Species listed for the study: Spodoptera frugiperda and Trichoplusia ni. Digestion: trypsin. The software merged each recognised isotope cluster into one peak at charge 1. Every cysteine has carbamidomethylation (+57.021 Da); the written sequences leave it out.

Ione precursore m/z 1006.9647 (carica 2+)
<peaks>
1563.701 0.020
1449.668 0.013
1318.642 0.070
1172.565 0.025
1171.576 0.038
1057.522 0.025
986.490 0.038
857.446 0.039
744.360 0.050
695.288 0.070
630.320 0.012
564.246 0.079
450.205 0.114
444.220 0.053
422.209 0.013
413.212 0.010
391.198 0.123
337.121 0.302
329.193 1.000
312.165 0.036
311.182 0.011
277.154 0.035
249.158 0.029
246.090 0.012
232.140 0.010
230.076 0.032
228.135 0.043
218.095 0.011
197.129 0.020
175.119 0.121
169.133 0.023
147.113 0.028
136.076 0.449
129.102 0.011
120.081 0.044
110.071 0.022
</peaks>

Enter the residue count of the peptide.
17 residues long.

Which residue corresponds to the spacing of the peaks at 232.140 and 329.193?
The gap comes to 97.053. The residue that fits is proline (P), residue mass 97.053.

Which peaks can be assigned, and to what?
175.119 → y1+
232.140 → y2+
329.193 → y3+
444.220 → y4+
630.320 → y6+
744.360 → y7+
857.446 → y8+
986.490 → y9+
1057.522 → y10+
1171.576 → y11+
1318.642 → y12+
1449.668 → y13+
337.121 → b2+
450.205 → b3+
564.246 → b4+
695.288 → b5+
311.182 → y3-H2O+
312.165 → y3-NH3+
422.209 → a3+
218.095 → int(NM-CO)
228.135 → int(LN)
246.090 → int(NM)
249.158 → int(YL-CO)
277.154 → int(YL)
391.198 → int(YLN)
120.081 → imm F
136.076 → imm Y

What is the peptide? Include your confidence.
[Acetyl]-MYLNMFNAELNSVDPGR
Certainty: near certain
Competing matches: none